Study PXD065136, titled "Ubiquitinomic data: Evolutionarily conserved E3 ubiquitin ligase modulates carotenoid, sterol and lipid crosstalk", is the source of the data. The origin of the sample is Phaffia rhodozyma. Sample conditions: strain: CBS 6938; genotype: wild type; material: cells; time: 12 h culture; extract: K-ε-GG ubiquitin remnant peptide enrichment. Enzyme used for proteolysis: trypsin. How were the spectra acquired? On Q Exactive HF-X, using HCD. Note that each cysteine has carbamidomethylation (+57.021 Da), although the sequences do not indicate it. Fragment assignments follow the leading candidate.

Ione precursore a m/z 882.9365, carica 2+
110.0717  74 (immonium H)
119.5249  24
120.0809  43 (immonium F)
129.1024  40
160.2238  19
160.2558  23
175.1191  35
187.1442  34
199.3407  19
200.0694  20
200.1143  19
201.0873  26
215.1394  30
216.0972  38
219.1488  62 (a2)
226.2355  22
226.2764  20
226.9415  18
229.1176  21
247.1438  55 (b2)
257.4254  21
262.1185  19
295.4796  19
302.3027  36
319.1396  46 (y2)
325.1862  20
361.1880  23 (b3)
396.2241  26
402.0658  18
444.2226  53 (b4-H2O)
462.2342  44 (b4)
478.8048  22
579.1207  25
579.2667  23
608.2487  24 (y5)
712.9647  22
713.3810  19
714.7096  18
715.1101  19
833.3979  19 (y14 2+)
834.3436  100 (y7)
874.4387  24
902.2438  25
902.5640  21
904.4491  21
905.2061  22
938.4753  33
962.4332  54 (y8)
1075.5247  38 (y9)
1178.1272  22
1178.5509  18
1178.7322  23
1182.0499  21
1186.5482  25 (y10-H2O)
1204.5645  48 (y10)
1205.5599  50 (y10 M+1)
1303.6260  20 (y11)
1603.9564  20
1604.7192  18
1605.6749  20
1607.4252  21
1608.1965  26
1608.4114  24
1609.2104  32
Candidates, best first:
1. VFNTVEIKPEMTGHY: 99%
PTMs: none; Intensity explained: 41%; Bond coverage: 10 of 14; Protein match: 40s ribosomal protein s15 (A0A0F7SH42); Location: 127-141; Taxon: Phaffia rhodozyma; Precursor neutral mass: 1763.858 Da; Stretches of unproven order: P9-E10, M11-G13, H14-Y15